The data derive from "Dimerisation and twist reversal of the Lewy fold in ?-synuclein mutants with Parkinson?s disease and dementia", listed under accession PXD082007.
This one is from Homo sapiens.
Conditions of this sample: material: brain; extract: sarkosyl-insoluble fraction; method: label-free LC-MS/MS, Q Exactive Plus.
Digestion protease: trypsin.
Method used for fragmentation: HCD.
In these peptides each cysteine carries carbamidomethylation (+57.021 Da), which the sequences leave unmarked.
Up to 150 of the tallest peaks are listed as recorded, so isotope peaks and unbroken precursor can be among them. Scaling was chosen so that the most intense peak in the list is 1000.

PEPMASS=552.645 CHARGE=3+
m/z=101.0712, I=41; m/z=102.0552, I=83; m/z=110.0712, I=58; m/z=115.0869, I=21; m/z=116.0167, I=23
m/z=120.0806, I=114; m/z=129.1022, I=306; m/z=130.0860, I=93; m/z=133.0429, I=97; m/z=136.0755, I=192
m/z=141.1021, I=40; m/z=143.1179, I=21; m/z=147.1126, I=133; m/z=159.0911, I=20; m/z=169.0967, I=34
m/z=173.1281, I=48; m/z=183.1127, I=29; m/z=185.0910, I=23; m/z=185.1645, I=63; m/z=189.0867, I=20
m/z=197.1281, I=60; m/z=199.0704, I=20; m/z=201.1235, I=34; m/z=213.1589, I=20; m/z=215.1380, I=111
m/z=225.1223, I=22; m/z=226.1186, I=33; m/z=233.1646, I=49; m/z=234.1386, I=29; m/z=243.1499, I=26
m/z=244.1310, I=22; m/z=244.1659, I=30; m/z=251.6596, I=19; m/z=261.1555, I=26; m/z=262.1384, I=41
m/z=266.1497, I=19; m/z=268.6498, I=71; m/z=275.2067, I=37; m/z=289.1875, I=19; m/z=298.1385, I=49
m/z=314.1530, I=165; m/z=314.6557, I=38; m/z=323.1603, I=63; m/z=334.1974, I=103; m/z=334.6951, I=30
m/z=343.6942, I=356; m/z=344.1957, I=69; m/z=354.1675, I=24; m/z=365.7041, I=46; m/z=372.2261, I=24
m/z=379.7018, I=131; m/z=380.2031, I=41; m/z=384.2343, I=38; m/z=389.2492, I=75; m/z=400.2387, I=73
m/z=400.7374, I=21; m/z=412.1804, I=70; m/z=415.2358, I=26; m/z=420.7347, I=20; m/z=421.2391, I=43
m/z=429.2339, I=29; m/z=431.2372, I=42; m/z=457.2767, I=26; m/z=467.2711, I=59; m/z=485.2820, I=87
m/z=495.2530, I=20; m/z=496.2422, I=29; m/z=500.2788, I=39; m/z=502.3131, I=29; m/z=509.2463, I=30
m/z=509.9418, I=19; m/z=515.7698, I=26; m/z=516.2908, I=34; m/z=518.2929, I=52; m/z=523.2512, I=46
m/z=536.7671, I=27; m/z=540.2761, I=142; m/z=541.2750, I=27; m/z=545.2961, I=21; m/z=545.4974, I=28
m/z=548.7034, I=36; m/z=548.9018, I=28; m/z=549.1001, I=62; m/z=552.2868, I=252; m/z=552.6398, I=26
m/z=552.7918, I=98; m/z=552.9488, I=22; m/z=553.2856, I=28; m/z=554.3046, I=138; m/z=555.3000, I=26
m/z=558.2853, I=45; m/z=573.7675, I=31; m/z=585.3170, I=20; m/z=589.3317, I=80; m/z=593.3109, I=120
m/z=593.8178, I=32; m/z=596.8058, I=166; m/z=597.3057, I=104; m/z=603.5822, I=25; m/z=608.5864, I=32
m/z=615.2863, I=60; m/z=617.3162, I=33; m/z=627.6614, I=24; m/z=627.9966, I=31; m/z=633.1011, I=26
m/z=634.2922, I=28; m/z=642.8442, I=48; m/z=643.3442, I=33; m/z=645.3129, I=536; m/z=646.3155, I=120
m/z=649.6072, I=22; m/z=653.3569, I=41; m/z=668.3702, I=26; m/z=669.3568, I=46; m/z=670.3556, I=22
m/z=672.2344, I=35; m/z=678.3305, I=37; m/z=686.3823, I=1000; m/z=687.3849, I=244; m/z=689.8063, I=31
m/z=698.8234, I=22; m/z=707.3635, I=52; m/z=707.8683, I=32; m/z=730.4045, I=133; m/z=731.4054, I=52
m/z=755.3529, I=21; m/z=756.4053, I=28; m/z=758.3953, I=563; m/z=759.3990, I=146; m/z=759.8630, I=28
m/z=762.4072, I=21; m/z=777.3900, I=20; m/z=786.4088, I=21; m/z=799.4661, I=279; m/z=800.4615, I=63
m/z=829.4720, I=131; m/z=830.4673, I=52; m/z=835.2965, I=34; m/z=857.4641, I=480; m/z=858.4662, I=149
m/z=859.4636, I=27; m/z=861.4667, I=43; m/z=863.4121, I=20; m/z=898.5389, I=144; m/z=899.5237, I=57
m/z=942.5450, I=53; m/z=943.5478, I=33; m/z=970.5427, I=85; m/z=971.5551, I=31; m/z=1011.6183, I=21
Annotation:
y1 +K	147.1126
y2 +K	275.2067
y3 +N	389.2492
y4 +E	518.2929
y5 +A	589.3317
y6 +P	686.3823
y6^2+	343.6942
y7 +L	799.4661
y7^2+	400.2387
y8 +V	898.5389
y9 +I	1011.6183
b4	384.2343
b5 +T	485.2820
b6 +C	645.3129
b6^2+	323.1603
b7 +I	758.3953
b7^2+	379.7018
b8 +V	857.4641
b8^2+	429.2339
b9 +L	970.5427
y1-18	129.1022
y1-17	130.0860
y3-17	372.2261
y4-18	500.2788
y6-18	668.3702
y6-17	669.3568
b5-18	467.2711
b5-18^2+	234.1386
b6-18^2+	314.1530
a6	617.3162
a7	730.4045
a8	829.4720
internal PA-28	141.1021
internal PA	169.0967
internal VT-28	173.1281
internal VT-18	183.1127
internal IV-28	185.1645
internal VT	201.1235
internal IV	213.1589
internal PAE	298.1385
internal PAEN	412.1804
internal PAENK	540.2761
imm E	102.0552
imm C(cam)	133.0429
b6-18^2+ isotope	314.6557
y6^2+ isotope	344.1957
b7^2+ isotope	380.2031
y7^2+ isotope	400.7374
internal PAENK isotope	541.2750
b6 isotope	646.3155
y6-17 isotope	670.3556
y6 isotope	687.3849
a7 isotope	731.4054
b7 isotope	759.3990
b8 isotope	858.4662
b8 2nd isotope	859.4636
Possible peptides:
1. RAGVTCIVLPAENKK (99%)
Share of listed intensity explained: 63%
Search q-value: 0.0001
From protein: Lon protease homolog, mitochondrial (LONP1, P36776)
Species: Homo sapiens
Measured neutral mass: 1654.913 Da